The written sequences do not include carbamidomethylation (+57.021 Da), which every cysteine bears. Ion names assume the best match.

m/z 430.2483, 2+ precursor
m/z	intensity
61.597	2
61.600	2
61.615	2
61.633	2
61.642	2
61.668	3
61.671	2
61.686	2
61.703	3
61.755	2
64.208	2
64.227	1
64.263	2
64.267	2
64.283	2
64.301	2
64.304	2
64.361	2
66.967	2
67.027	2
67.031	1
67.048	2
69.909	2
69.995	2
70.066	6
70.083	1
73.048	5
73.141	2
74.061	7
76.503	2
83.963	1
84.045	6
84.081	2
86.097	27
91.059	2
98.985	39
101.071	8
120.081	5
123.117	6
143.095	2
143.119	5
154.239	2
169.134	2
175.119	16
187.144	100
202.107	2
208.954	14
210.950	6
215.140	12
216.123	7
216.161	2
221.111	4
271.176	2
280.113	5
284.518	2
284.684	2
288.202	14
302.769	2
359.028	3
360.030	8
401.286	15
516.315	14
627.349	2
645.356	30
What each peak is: 175.12 y(1) +R, 288.20 y(2) +L, 401.29 y(3) +L, 516.32 y(4) +D, 645.36 y(5) +E, 215.14 b(2) +TL, 271.18 y(2)-17, 627.35 y(5)-18, 74.06 a(1), 187.14 a(2), 84.05 E-18 immonium, 86.10 L/I immonium
Interpretation: TLEDLLR (99%)
Mass error: +1.1 ppm
Intensity explained: 56%
Bonds covered: 5 of 6
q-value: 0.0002
Residues the ladder does not order: T1-L2

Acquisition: Sample organism: Drosophila melanogaster. Digestion was done with trypsin. The spectra come from Q Exactive HF, and fragmentation was by HCD.